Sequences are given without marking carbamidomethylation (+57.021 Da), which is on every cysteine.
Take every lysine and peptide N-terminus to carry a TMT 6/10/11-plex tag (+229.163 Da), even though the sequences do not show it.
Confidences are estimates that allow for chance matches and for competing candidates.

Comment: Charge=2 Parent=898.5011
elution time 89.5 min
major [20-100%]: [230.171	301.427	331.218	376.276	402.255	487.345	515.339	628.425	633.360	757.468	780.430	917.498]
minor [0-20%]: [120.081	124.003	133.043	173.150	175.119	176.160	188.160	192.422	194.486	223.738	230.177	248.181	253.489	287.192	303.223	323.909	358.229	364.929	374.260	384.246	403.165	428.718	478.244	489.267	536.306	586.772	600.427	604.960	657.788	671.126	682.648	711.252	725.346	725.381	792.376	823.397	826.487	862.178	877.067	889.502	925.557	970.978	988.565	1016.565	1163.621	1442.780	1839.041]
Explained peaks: 120.081 imm(F); 133.043 imm(C(cam)); 230.171 tag ion; 303.223 a(1); 331.218 b(1); 374.260 a(2); 376.276 y(1); 384.246 b(2)-H2O; 402.255 b(2); 403.165 LEC internal; 487.345 a(3); 515.339 b(3); 536.306 y(2); 600.427 a(4); 628.425 b(4); 633.360 y(3); 757.468 b(5); 780.430 y(4); 889.502 a(6); 917.498 b(6); 988.565 a(7); 1016.565 b(7)
Best hit: TAILECVFPCK (confidence 99%)
Molecular formula: C75[13C]8H136N16[15N]2O21S2; Theoretical neutral mass: 1794.9778 Da; Precursor error: +5.5 ppm; Intensity explained: 69%; Cleavages seen: 10 of 10; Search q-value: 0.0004; Residues the ladder does not order: none

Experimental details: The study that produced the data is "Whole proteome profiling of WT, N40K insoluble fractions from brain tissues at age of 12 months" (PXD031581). Sample from Mus musculus. Sample details: run type: fraction series; material: hippocampus; time: 12 months of age; extract: RIPA-insoluble fraction (8 M urea, 2% SDS); tmt mix: wild type and N40K transgenic; fraction: 34. The protein sample was treated with trypsin for digestion. Mass spectrometer Q Exactive HF, fragmentation HCD.